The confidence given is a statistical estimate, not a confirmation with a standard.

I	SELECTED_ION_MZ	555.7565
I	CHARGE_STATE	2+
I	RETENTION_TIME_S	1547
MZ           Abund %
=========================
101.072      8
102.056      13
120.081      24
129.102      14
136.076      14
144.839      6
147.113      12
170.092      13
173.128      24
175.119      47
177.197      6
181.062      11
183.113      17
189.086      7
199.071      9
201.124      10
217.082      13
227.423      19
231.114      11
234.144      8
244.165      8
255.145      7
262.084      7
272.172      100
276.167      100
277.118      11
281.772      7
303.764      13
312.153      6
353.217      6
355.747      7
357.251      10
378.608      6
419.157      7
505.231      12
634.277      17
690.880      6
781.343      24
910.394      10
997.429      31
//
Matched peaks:
175.119: y1 +R
276.167: y2 +T
505.231: y4 +ND
634.277: y5 +E
781.343: y6 +F
910.394: y7 +E
997.429: y8 +S
201.124: b2 +IS
183.113: b2-H2O
312.153: b3-H2O
173.128: a2
189.086: internal-SE-CO
199.071: internal-SE-H2O
217.082: internal-SE
277.118: internal-EF
102.056: imm(E)
120.081: imm(F)
Peptide call: ISEFENDTR (99%)
Molecular formula: C46H71N13O19
Calculated mass: 1109.4989 Da
Precursor mass error: -0.4 ppm
Backbone bonds with an ion: 7 of 8
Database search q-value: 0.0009
Protein: GH07286p (Dmel\CG13850, Q9VD14)
Location: 133-141
Observed mass: 1109.498 Da
Residues the ladder does not order: N6-D7

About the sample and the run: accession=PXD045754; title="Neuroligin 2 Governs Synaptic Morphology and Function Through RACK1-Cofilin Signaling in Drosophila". Sample organism: Drosophila melanogaster. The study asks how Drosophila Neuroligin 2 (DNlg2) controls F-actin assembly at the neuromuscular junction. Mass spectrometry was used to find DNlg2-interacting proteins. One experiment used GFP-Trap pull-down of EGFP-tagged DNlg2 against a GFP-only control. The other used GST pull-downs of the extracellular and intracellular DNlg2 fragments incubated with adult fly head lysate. Pull-down of protein complexes from Drosophila adult head lysates with GFP-Trap agarose or GST antibody plus Protein A/G agarose; trypsin digestion; LC-MS/MS on Q Exactive; searched against UniProt Drosophila proteins. Sample details: extract: affinity pull-down. Cleaved with trypsin. The instrument in this experiment was Q Exactive; ions were fragmented by HCD.